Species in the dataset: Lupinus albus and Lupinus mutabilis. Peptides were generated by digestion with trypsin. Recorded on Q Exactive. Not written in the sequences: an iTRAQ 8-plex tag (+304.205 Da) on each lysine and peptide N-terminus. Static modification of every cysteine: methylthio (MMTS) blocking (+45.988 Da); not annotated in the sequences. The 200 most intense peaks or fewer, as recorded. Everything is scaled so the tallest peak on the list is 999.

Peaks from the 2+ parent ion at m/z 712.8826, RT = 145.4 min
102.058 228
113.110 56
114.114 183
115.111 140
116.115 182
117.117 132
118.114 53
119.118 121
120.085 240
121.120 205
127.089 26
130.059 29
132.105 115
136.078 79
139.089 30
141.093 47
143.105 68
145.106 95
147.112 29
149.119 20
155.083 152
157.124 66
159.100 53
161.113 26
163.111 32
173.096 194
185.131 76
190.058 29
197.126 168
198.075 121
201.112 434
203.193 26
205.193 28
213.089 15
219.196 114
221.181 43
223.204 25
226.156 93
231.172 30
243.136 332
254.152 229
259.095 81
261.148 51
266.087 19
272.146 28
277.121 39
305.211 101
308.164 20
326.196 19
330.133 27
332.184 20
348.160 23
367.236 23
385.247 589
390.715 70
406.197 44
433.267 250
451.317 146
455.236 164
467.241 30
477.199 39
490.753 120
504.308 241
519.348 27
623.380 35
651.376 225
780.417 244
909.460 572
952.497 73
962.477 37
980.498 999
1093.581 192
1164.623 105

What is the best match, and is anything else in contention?
QAFEEAIAEL
Certainty: high
Competing matches: none

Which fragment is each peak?
113.11 tag reporter; 114.11 tag reporter; 115.11 tag reporter; 116.12 tag reporter; 117.12 tag reporter; 118.11 tag reporter; 119.12 tag reporter; 121.12 tag reporter; 132.11 y1; 243.14 y2-H2O; 261.15 y2; 305.21 intact tag; 332.18 y3; 433.27 b1; 477.20 int AFEE; 504.31 b2; 623.38 a3; 651.38 b3; 780.42 b4; 909.46 b5; 952.50 a6; 962.48 b6-H2O; 980.50 b6; 1093.58 b7; 1164.62 b8